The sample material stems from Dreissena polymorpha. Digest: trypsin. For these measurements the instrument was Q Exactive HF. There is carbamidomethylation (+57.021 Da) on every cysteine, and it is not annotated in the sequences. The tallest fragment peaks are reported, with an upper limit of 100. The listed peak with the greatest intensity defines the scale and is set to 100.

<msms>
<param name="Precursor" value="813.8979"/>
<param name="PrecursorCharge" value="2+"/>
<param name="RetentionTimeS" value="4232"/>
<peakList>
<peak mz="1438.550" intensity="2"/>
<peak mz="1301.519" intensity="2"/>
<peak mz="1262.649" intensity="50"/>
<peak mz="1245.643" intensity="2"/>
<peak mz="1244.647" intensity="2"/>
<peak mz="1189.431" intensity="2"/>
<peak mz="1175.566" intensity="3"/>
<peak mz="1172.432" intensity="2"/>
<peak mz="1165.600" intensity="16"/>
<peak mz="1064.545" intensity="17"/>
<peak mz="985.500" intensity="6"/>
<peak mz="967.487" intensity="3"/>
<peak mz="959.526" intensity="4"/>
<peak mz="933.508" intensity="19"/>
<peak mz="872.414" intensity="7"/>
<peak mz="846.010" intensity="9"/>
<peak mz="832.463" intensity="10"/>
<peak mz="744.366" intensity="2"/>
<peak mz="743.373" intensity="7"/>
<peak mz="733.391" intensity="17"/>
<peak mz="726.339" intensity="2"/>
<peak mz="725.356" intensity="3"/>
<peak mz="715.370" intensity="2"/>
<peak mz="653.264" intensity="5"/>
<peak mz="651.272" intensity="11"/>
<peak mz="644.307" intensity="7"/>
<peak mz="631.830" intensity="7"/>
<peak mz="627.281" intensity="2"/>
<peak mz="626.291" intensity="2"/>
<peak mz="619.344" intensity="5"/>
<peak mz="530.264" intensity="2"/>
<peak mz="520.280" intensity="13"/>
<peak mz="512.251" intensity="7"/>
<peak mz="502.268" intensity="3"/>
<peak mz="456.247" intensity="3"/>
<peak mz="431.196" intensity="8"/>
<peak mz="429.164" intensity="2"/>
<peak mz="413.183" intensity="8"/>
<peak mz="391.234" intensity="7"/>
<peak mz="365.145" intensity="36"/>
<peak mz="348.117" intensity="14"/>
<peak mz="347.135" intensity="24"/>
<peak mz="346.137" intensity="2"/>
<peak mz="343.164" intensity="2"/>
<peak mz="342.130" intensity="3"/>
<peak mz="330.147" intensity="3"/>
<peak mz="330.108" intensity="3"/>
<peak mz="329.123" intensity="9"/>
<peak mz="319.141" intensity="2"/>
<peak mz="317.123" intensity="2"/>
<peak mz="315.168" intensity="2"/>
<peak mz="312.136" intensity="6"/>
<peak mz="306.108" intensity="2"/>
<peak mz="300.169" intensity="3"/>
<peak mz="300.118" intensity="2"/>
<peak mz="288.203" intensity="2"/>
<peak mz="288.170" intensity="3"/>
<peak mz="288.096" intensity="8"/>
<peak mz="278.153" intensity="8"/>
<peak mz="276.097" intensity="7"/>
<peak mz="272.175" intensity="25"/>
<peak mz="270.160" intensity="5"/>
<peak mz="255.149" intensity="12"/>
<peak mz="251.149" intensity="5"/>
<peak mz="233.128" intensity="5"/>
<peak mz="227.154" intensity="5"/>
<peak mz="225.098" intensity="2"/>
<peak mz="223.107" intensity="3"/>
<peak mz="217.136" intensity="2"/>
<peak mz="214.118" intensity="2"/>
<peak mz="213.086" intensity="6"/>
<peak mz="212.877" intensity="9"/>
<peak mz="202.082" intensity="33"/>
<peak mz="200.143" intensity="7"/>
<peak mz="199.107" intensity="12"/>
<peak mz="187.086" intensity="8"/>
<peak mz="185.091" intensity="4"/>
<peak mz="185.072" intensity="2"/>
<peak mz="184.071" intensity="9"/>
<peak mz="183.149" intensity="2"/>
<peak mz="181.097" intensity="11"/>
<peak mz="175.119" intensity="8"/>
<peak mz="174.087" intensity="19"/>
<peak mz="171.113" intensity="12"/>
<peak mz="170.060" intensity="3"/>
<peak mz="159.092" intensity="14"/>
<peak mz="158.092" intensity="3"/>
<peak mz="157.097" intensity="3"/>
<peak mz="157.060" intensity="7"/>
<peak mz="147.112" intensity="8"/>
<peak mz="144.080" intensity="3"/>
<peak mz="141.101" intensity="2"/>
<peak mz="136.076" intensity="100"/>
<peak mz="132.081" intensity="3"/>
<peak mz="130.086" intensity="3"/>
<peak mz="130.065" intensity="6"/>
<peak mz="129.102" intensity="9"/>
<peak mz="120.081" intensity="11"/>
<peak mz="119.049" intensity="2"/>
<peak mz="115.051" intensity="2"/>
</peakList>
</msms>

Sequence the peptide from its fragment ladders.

For the precursor at m/z 813.8979 in charge state 2+, the neutral mass is 1625.781 Da.

y series from the C-terminal end, starting value H2O + H+ (19.018):
y1 147.112: +128.094 = K
y2 278.153: +131.041 = M
y3 391.234: +113.081 = L/I
y4 520.280: +129.046 = E
y5 619.344: +99.064 = V
y6 733.391: +114.047 = N
y7 832.463: +99.072 = V
y8 933.508: +101.045 = T
y9 1064.545: +131.037 = M
y10 1165.600: +101.055 = T
y11 1262.649: +97.049 = P
Step from the last y ion to MH+: 364.14 = residues not identified by this step

Take a proton (1.007) as the start and read the b series from the N-terminus:
b2 202.082: +201.075 = a gap consistent with N + S
b3 365.145: +163.063 = Y

Reading, N- to C-terminus: <201.075>YPTMTVNVELMK (unresolved stretches are given as masses). Each L may be isoleucine.

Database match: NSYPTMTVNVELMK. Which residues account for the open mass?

- NS: calculated 201.075, observed 201.075
Total: 1625.779 Da calculated, 1625.781 Da from the precursor.

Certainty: 99%
Ions assigned:
mz,ion
129.10,y1-H2O
130.09,y1-NH3
136.08,Imm-Y
147.11,y1
171.11,internal-PT-CO
174.09,a2
181.10,internal-PT-H2O
184.07,b2-H2O
199.11,internal-PT
202.08,b2
214.12,internal-VN
278.15,y2
312.14,internal-PTM-H2O
315.17,internal-TVN
330.15,internal-PTM
343.16,internal-NVE
347.14,b3-H2O
348.12,b3-NH3
365.15,b3
391.23,y3
431.20,internal-PTMT
456.25,internal-NVEL
502.27,y4-H2O
520.28,y4
530.26,internal-PTMTV
619.34,y5
631.83,y11(2+)
644.31,internal-PTMTVN
715.37,y6-H2O
733.39,y6
832.46,y7
933.51,y8
1064.55,y9
1165.60,y10
1244.65,y11-H2O
1245.64,y11-H2O+i
1262.65,y11